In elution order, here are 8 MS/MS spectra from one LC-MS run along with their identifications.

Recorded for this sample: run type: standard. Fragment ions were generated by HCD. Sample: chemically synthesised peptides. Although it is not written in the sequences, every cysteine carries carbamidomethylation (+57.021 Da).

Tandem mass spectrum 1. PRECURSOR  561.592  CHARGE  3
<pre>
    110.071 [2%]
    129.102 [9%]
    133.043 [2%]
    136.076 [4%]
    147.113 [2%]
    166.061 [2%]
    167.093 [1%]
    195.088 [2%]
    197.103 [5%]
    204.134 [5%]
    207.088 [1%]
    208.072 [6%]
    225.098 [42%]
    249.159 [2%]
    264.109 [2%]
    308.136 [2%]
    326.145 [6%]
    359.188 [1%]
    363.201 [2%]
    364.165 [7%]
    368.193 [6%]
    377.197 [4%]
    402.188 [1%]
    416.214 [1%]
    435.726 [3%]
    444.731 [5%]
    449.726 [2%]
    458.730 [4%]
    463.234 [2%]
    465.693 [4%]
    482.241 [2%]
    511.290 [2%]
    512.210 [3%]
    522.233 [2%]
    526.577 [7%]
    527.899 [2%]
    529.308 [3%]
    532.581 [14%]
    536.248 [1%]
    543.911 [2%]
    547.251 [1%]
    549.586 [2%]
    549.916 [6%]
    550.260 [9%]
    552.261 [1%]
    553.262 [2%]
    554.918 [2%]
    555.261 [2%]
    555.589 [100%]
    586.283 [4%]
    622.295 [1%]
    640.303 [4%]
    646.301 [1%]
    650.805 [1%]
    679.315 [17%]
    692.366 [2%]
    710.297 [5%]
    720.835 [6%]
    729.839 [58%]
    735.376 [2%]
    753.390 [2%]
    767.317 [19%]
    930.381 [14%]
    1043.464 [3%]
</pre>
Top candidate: SHTGEKLYGCSVCGK, probability 99%
Theoretical neutral mass: 1681.7552 Da | Matched intensity: 85% | Backbone bonds with an ion: 14 of 14 | Order not shown by the fragments: none
Annotated peaks: 147.113 = y1+ +K; 204.134 = y2+ +G; 364.165 = y3+ +C; 463.234 = y4+ +V; 550.260 = y5+ +S; 710.297 = y6+ +C; 767.317 = y7+ +G; 930.381 = y8+ +Y; 465.693 = y8++; 1043.464 = y9+ +L; 522.233 = y9++; 586.283 = y10++ +K; 650.805 = y11++ +E; 679.315 = y12++ +G; 729.839 = y13++ +T; 532.581 = y14+++ +H; 225.098 = b2+ +SH; 326.145 = b3+ +T; 512.210 = b5+ +GE; 640.303 = b6+ +K; 753.390 = b7+ +L; 377.197 = b7++; 458.730 = b8++ +Y; 129.102 = y1-H2O+; 720.835 = y13-H2O++; 207.088 = b2-H2O+; 308.136 = b3-H2O+; 622.295 = b6-H2O+; 735.376 = b7-H2O+; 368.193 = b7-H2O++; 449.726 = b8-H2O++; 197.103 = a2+; 555.589 = prec-H2O+++; 416.214 = int. TGEK; 110.071 = imm H; 133.043 = imm C(cam); 136.076 = imm Y

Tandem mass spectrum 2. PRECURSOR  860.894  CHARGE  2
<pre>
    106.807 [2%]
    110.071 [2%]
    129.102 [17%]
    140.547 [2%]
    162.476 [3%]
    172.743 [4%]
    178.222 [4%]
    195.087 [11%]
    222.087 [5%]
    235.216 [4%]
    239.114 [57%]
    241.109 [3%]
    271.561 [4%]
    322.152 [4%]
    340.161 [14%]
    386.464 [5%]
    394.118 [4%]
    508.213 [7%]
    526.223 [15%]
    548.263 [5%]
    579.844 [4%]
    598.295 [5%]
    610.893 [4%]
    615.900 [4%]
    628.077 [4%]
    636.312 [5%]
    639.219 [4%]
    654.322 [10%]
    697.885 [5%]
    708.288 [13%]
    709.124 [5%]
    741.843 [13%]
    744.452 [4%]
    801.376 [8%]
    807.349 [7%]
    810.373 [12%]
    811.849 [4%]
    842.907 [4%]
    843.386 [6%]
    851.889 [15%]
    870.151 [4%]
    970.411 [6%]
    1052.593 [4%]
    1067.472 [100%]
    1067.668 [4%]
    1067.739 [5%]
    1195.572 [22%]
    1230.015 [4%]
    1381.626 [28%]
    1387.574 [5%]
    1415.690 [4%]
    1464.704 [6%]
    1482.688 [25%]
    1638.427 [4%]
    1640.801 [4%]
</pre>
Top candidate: THTGEKPYVCGVCGR, probability 99%
Theoretical neutral mass: 1719.7821 Da | Matched intensity: 70% | Backbone bonds with an ion: 9 of 14 | Order not shown by the fragments: G4-E5, G11-R15
Annotated peaks: 548.263 = y5+; 708.288 = y6+ +C; 807.349 = y7+ +V; 970.411 = y8+ +Y; 1067.472 = y9+ +P; 1195.572 = y10+ +K; 598.295 = y10++; 1381.626 = y12+ +GE; 1482.688 = y13+ +T; 741.843 = y13++; 810.373 = y14++ +H; 239.114 = b2+ +TH; 340.161 = b3+ +T; 526.223 = b5+ +GE; 654.322 = b6+ +K; 801.376 = y14-H2O++; 322.152 = b3-H2O+; 508.213 = b5-H2O+; 636.312 = b6-H2O+; 851.889 = prec-H2O++; 110.071 = imm H

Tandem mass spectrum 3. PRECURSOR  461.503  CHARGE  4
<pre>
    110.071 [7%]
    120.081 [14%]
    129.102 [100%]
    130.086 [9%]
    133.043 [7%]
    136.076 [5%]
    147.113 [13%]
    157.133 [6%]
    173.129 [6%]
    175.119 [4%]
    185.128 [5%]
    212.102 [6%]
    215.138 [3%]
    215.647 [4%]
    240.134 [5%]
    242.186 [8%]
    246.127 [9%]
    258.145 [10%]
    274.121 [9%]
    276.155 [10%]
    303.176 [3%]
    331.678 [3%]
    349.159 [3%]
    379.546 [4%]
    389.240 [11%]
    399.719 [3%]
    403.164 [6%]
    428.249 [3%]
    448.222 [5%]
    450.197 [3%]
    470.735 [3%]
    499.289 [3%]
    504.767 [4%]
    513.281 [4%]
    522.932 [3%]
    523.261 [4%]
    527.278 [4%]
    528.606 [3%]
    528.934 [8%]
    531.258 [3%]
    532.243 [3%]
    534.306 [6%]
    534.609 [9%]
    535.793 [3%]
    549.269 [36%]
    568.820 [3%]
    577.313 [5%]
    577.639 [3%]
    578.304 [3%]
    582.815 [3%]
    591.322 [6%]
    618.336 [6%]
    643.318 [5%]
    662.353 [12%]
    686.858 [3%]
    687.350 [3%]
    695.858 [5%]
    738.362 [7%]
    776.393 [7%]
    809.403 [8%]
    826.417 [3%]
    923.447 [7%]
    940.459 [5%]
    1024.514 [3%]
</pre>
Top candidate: LKPNHTKTFNICLEK, probability 99%
Theoretical neutral mass: 1841.9822 Da | Matched intensity: 71% | Backbone bonds with an ion: 10 of 14 | Order not shown by the fragments: P3-N4, H5-K7, T8-F9
Annotated peaks: 147.113 = y1+ +K; 276.155 = y2+ +E; 389.240 = y3+ +L; 549.269 = y4+ +C; 662.353 = y5+ +I; 331.678 = y5++; 776.393 = y6+ +N; 1024.514 = y8+ +TF; 695.858 = y11++ +HTK; 534.609 = y13+++ +PN; 577.313 = y14+++ +K; 242.186 = b2+ +LK; 534.306 = b9++; 591.322 = b10++ +N; 129.102 = y1-H2O+; 130.086 = y1-NH3+; 258.145 = y2-H2O+; 531.258 = y4-H2O+; 532.243 = y4-NH3+; 618.336 = y10-H2O++; 686.858 = y11-H2O++; 687.350 = y11-NH3++; 582.815 = b10-NH3++; 212.102 = int. PN; 246.127 = int. IC-CO; 274.121 = int. IC; 349.159 = int. PNH; 403.164 = int. CLE; 578.304 = int. PNHTK; 110.071 = imm H; 120.081 = imm F; 133.043 = imm C(cam)

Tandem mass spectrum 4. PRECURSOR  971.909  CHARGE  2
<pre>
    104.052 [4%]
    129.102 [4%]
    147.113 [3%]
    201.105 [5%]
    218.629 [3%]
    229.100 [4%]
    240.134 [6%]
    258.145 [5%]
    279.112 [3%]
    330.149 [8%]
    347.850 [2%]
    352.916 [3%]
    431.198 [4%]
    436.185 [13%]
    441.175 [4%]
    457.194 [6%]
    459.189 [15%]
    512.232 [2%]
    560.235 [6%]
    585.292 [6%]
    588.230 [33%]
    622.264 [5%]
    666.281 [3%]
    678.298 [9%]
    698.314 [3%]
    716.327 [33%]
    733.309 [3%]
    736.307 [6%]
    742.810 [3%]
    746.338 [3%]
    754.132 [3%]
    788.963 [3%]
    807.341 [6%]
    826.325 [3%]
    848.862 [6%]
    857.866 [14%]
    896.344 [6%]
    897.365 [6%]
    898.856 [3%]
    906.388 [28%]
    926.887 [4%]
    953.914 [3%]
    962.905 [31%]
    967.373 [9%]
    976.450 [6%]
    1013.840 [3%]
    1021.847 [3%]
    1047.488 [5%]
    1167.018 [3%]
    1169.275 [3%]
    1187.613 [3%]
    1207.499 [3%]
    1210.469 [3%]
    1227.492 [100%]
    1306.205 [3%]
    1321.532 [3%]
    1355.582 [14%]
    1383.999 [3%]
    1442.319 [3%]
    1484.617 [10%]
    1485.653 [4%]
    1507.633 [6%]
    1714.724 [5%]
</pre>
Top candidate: MPTEEKPYACNWCEK, probability 99%
Theoretical neutral mass: 1941.8059 Da | Matched intensity: 84% | Backbone bonds with an ion: 12 of 14 | Order not shown by the fragments: P7-Y8, C13-E14
Annotated peaks: 147.113 = y1+ +K; 436.185 = y3+ +CE; 622.264 = y4+ +W; 736.307 = y5+ +N; 896.344 = y6+ +C; 967.373 = y7+ +A; 1227.492 = y9+ +PY; 1355.582 = y10+ +K; 678.298 = y10++; 1484.617 = y11+ +E; 742.810 = y11++; 807.341 = y12++ +E; 1714.724 = y13+ +T; 857.866 = y13++; 906.388 = y14++ +P; 229.100 = b2+ +MP; 330.149 = b3+ +T; 459.189 = b4+ +E; 588.230 = b5+ +E; 716.327 = b6+ +K; 976.450 = b8+ +PY; 1047.488 = b9+ +A; 1207.499 = b10+ +C; 1507.633 = b12+ +NW; 898.856 = b14++ +CE; 129.102 = y1-H2O+; 258.145 = y2-H2O+; 1210.469 = y9-NH3+; 848.862 = y13-H2O++; 441.175 = b4-H2O+; 698.314 = b6-H2O+; 201.105 = a2+; 431.198 = a4+; 560.235 = a5+; 962.905 = prec-H2O++; 457.194 = int. PTEE; 104.052 = imm M

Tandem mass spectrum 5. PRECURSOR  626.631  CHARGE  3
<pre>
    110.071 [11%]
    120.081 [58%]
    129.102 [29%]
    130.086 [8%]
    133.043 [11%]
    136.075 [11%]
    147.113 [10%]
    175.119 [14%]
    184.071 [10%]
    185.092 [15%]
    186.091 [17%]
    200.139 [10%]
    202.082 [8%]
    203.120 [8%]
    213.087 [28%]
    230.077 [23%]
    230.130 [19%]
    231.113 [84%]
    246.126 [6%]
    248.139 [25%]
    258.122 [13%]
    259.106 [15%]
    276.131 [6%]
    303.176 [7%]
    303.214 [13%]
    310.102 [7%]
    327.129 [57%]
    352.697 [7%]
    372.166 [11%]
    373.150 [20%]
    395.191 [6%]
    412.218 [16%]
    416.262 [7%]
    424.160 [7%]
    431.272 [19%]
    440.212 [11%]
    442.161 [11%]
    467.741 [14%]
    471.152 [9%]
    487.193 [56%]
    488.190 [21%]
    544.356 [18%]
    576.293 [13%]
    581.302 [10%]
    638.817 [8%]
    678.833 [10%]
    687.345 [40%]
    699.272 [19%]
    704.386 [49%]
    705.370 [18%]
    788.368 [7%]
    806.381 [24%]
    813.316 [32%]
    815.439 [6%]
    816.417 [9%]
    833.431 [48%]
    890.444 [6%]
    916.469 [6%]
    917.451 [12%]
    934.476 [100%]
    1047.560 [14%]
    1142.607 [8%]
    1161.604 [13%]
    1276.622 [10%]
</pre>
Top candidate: QFNDPDNITECLQRK, probability 99%
Theoretical neutral mass: 1876.8738 Da | Matched intensity: 70% | Backbone bonds with an ion: 12 of 14 | Order not shown by the fragments: Q1-F2, N3-D4
Annotated peaks: 147.113 = y1+ +K; 303.214 = y2+ +R; 431.272 = y3+ +Q; 544.356 = y4+ +L; 704.386 = y5+ +C; 352.697 = y5++; 833.431 = y6+ +E; 934.476 = y7+ +T; 467.741 = y7++; 1047.560 = y8+ +I; 1161.604 = y9+ +N; 581.302 = y9++; 1276.622 = y10+ +D; 638.817 = y10++; 687.345 = y11++ +P; 276.131 = b2+ +QF; 129.102 = y1-H2O+; 130.086 = y1-NH3+; 916.469 = y7-H2O+; 917.451 = y7-NH3+; 678.833 = y11-NH3++; 258.122 = b2-H2O+; 259.106 = b2-NH3+; 372.166 = b3-H2O+; 373.150 = b3-NH3+; 487.193 = b4-H2O+; 699.272 = b6-H2O+; 813.316 = b7-H2O+; 248.139 = a2+; 185.092 = int. DP-CO; 202.082 = int. ND-CO; 213.087 = int. DP; 230.077 = int. ND; 327.129 = int. NDP; 440.212 = int. PDNI; 120.081 = imm F; 133.043 = imm C(cam)

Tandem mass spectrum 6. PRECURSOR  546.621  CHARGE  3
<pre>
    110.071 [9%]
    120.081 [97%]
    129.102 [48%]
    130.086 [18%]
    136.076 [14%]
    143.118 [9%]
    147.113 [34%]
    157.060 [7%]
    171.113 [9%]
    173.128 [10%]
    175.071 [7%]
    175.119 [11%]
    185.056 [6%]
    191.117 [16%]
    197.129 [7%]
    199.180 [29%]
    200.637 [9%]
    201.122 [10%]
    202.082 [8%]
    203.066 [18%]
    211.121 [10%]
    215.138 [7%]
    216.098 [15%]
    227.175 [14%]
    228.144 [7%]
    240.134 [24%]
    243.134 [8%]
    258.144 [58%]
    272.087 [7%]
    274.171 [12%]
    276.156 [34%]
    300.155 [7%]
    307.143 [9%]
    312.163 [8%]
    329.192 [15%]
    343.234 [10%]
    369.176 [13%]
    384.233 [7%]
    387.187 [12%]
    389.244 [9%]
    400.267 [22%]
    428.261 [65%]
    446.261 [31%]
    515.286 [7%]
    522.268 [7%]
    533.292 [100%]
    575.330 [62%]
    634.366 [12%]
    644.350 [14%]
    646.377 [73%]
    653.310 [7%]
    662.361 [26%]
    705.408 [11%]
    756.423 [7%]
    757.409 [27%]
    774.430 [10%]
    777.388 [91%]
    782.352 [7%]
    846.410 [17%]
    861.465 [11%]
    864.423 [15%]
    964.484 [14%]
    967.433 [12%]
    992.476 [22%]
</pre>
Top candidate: ARTVFSDSQLSGLEK, probability 99%
Theoretical neutral mass: 1636.8420 Da | Matched intensity: 81% | Backbone bonds with an ion: 13 of 14 | Order not shown by the fragments: A1-R2
Annotated peaks: 147.113 = y1+ +K; 276.156 = y2+ +E; 389.244 = y3+ +L; 446.261 = y4+ +G; 533.292 = y5+ +S; 646.377 = y6+ +L; 774.430 = y7+ +Q; 861.465 = y8+ +S; 228.144 = b2+ +AR; 329.192 = b3+ +T; 428.261 = b4+ +V; 575.330 = b5+ +F; 662.361 = b6+ +S; 777.388 = b7+ +D; 864.423 = b8+ +S; 992.476 = b9+ +Q; 129.102 = y1-H2O+; 130.086 = y1-NH3+; 258.144 = y2-H2O+; 515.286 = y5-H2O+; 756.423 = y7-H2O+; 757.409 = y7-NH3+; 211.121 = b2-NH3+; 312.163 = b3-NH3+; 644.350 = b6-H2O+; 846.410 = b8-H2O+; 400.267 = a4+; 634.366 = a6+; 964.484 = a9+; 143.118 = int. GL-CO; 171.113 = int. GL; 173.128 = int. TV-CO; 175.071 = int. SD-CO; 185.056 = int. SD-H2O; 201.122 = int. TV; 203.066 = int. SD; 215.138 = int. LE-CO; 216.098 = int. SQ; 243.134 = int. LE; 300.155 = int. GLE; 387.187 = int. SGLE; 120.081 = imm F

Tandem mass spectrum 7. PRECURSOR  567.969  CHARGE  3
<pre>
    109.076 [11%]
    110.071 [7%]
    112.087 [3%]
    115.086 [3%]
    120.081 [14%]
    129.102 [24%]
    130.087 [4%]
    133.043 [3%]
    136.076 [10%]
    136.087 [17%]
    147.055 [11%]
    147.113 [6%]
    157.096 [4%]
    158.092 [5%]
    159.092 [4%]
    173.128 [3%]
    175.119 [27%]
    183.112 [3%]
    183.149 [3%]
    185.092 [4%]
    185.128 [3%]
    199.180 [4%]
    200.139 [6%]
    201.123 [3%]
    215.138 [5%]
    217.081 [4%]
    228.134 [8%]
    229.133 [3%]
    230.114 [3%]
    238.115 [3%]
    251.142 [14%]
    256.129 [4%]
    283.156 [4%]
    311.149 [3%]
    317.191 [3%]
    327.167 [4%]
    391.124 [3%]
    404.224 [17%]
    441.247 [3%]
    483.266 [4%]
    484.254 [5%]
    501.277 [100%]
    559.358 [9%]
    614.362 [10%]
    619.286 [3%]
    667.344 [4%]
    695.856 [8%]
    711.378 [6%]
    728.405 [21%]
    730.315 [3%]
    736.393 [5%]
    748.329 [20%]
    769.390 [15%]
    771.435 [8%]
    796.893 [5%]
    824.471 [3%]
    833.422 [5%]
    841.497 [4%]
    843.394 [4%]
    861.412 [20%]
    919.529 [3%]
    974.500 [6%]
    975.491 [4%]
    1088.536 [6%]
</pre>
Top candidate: KTQCTEILNLPSAAR, probability 99%
Theoretical neutral mass: 1700.8880 Da | Matched intensity: 59% | Backbone bonds with an ion: 9 of 14 | Order not shown by the fragments: K1-T5
Annotated peaks: 175.119 = y1+ +R; 317.191 = y3+ +AA; 404.224 = y4+ +S; 501.277 = y5+ +P; 251.142 = y5++; 614.362 = y6+ +L; 728.405 = y7+ +N; 619.286 = b5+; 748.329 = b6+ +E; 861.412 = b7+ +I; 974.500 = b8+ +L; 1088.536 = b9+ +N; 158.092 = y1-NH3+; 229.133 = y2-NH3+; 483.266 = y5-H2O+; 484.254 = y5-NH3+; 711.378 = y7-NH3+; 730.315 = b6-H2O+; 843.394 = b7-H2O+; 833.422 = a7+; 157.096 = int. PS-CO; 185.092 = int. PS; 200.139 = int. LN-CO; 228.134 = int. LN; 230.114 = int. TQ; 256.129 = int. PSA; 327.167 = int. PSAA; 112.087 = imm R-NH3; 133.043 = imm C(cam)

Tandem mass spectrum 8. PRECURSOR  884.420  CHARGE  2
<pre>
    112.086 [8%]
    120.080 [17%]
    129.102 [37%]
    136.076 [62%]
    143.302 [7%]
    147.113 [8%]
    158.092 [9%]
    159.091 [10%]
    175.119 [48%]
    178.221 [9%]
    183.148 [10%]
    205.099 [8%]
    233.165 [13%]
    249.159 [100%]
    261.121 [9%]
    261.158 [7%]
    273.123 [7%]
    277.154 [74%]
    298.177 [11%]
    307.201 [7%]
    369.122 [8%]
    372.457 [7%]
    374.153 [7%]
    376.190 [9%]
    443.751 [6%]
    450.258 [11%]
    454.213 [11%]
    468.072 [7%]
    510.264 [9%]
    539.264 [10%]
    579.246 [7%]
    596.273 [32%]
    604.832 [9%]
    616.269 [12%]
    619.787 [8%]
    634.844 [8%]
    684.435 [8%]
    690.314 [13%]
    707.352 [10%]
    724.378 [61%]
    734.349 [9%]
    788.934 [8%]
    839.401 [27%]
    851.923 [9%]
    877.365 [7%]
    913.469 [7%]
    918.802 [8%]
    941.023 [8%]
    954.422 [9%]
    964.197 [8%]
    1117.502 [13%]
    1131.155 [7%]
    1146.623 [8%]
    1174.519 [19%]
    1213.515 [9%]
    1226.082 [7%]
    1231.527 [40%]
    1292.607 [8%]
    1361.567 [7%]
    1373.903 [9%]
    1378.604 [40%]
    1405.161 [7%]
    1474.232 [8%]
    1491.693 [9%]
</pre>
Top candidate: LYIFGGYDDKGYSNR, probability 99%
Theoretical neutral mass: 1766.8264 Da | Matched intensity: 66% | Backbone bonds with an ion: 12 of 14 | Order not shown by the fragments: L1-Y2, S13-N14
Annotated peaks: 175.119 = y1+ +R; 376.190 = y3+ +SN; 539.264 = y4+ +Y; 596.273 = y5+ +G; 724.378 = y6+ +K; 839.401 = y7+ +D; 954.422 = y8+ +D; 1117.502 = y9+ +Y; 1174.519 = y10+ +G; 1231.527 = y11+ +G; 616.269 = y11++; 1378.604 = y12+ +F; 1491.693 = y13+ +I; 277.154 = b2+ +LY; 158.092 = y1-NH3+; 579.246 = y5-NH3+; 707.352 = y6-NH3+; 1213.515 = y11-H2O+; 1361.567 = y12-NH3+; 249.159 = a2+; 205.099 = int. FG; 233.165 = int. IF-CO; 261.158 = int. IF; 112.086 = imm R-NH3; 120.080 = imm F; 136.076 = imm Y